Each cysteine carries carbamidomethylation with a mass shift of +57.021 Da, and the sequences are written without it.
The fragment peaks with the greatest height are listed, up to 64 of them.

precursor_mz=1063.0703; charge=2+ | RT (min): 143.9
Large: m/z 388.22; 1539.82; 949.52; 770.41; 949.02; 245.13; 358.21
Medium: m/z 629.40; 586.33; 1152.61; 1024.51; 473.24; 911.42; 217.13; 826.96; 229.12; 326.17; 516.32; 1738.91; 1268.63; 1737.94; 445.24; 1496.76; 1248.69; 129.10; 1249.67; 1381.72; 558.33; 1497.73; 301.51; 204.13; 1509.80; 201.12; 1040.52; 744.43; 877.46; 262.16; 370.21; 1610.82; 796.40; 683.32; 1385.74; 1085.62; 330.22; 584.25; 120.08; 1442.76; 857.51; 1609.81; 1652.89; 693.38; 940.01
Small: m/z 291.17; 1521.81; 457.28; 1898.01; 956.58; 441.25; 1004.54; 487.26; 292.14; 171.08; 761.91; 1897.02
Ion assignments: F immonium (120.08), y1-H2O (129.10), a2 (201.12), y2 (204.13), int PF-CO (217.13), b2 (229.12), int PF (245.13), y3 (291.17), int PGH (292.14), b3 (326.17), int PFL (358.21), y4-H2O (370.21), y4 (388.22), a4 (445.24), b4 (473.24), int EPFL (487.26), y5 (516.32), a5 (558.33), int PGHYE (584.25), b5 (586.33), y6 (629.40), int PGHYEV (683.32), y7 (744.43), y14++ (770.41), y15++ (826.96), y8 (857.51), b8 (877.46), y17-H2O++ (940.01), y17++ (949.02), y17++ 13C (949.52), y9 (956.58), y18-H2O++ (1004.54), b9 (1040.52), y10 (1085.62), y11 (1248.69), b11 (1268.63), b12 (1381.72), y12 (1385.74), y13 (1442.76), y14-H2O (1521.81), y14 (1539.82), b14 (1609.81), b14 13C (1610.82), y15 (1652.89), y17 (1897.02), y17 13C (1898.01)
Putative IDs:
- VEPFLPGHYEVLDLKPSGK [0.99]
Chemical formula: C100H153N23O28
Calculated mass: 2124.1255 Da
Intensity explained: 83%
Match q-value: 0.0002
From protein: Asparagine synthetase [glutamine-hydrolyzing] (ASNS, Q5ZJU3)
Residues: 177-195
Organism: Gallus gallus
Precursor neutral mass: 2124.126 Da

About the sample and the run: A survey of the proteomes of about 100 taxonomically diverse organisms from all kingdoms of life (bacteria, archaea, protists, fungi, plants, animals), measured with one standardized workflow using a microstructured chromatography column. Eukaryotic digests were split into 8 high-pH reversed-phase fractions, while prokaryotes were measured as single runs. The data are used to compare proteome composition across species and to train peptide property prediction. Conditions of this sample: organism: Gallus gallus; fraction: high-pH fraction 7. Proteins were subjected to digestion with trypsin. Precursors were fragmented using HCD; instrument: Q Exactive.